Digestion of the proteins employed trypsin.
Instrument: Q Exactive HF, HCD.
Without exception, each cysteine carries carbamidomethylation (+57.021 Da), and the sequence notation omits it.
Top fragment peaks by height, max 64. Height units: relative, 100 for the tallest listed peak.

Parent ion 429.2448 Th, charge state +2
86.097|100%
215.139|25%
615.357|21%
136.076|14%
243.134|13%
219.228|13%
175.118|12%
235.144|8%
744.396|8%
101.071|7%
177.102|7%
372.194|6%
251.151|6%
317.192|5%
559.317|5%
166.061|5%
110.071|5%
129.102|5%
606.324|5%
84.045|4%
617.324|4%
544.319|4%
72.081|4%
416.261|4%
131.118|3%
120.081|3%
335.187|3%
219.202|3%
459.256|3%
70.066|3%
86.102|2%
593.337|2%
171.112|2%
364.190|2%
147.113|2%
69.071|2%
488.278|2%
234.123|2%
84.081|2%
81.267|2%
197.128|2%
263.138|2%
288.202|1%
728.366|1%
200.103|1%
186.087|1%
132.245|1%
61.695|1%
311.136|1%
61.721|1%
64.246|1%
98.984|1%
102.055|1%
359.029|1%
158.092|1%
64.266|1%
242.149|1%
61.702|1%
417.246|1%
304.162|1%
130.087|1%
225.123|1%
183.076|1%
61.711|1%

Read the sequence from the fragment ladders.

Neutral mass 856.475 Da (precursor m/z 429.2448, 2+).

Start at 19.018 (water plus a proton) and follow the y series from the C-terminus:
y1 175.118: +156.100 = R
y2 288.202: +113.084 = L/I
y3 416.261: +128.059 = Q
y4 544.319: +128.058 = Q
y5 615.357: +71.038 = A
y6 744.396: +129.039 = E
Step from the final y ion to the whole peptide (MH+): 113.09 = L/I

The match is LEAQQLR (calculated mass 856.477 Da). These steps cannot tell L from I.

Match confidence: 0.99
Peaks accounted for: y1 (175.118), y2 (288.202), y3 (416.261), y4 (544.319), y5 (615.357), y6 (744.396), b2 (243.134), y1-NH3 (158.092), y6-NH3^2 (364.190), b2-H2O (225.123), a2 (215.139), int. AQ (200.103), int. QL (242.149), immonium E-H2O (84.045), immonium L/I (86.097), immonium Q (101.071), immonium E (102.055)